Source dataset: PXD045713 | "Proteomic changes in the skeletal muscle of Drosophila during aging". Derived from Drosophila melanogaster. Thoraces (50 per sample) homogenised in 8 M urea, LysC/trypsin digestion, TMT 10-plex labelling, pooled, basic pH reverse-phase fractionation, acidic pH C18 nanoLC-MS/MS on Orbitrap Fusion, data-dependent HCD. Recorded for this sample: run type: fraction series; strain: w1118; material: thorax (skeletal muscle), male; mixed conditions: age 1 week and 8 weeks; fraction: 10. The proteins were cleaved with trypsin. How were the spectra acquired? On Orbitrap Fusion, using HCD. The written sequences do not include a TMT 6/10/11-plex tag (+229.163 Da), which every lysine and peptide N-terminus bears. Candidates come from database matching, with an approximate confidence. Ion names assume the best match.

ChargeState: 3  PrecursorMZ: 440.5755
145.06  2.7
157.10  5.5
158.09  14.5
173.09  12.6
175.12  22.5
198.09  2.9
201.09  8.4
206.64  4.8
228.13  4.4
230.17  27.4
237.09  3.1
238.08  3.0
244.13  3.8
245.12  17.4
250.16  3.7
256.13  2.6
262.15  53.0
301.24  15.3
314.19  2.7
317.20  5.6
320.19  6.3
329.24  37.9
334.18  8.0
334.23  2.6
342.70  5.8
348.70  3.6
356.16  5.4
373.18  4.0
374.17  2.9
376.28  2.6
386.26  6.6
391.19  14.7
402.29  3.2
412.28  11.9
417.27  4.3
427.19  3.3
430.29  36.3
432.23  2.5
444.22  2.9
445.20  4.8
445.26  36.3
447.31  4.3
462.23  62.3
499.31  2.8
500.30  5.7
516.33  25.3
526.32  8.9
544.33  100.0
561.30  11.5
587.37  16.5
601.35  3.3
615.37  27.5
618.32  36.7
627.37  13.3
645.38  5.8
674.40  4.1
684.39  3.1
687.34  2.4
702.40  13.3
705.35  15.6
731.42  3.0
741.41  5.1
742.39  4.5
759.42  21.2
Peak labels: int. SG = 145.06 | int. GV = 157.10 | y1-NH3 = 158.09 | int. AE-CO = 173.09 | y1 = 175.12 | int. AE = 201.09 | int. GVA = 228.13 | whole tag = 230.17 | int. SGV = 244.13 | y2-NH3 = 245.12 | y2 = 262.15 | a1 = 301.24 | b1 = 329.24 | y3-H2O = 373.18 | y3-NH3 = 374.17 | y3 = 391.19 | a2 = 402.29 | b2-H2O = 412.28 | b2 = 430.29 | y4-H2O = 444.22 | y4-NH3 = 445.20 | y4 = 462.23 | a3 = 516.33 | b3-H2O = 526.32 | b3 = 544.33 | y5 = 561.30 | a4 = 587.37 | b4 = 615.37 | y6 = 618.32 | a5 = 674.40 | b5-H2O = 684.39 | y7-H2O = 687.34 | b5 = 702.40 | y7 = 705.35 | a6 = 731.42 | b6-H2O = 741.41 | b6-NH3 = 742.39 | b6 = 759.42
Candidate: VTNASGVAESR
Conf.: 99%
Not ruled out: n/a
Modifications: only the fixed ones; Chemical formula: C51[13C]4H95N16[15N]O20; Monoisotopic mass: 1318.7044 Da; Error: +0.2 ppm; Share of listed intensity explained: 82%; Cleavages seen: 10 of 10; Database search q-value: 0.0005; Protein match: Titin (sls, Q9I7U4); Protein's organism: Drosophila melanogaster; Order not fixed by the main ion series: none